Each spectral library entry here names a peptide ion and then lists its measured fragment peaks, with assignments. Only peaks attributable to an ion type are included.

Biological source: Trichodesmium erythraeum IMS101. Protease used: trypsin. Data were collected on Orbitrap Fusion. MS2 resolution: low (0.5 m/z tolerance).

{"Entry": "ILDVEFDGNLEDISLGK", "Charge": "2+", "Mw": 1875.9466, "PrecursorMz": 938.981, "mz_values": [199.1,204.1,227.1,342.1,404.2,517.3,632.2,654.4,761.2,1045.5,1046.4,1160.5,1161.5,1307.6], "intensity_values": [606,248,482,999,459,303,222,212,251,481,219,355,216,436], "annotation": ["a2","y2","b2","b3","y4","y5","y6","y12++","y7","y10","y10 13C","y11","y11 13C","y12"]}
Probability: 0.99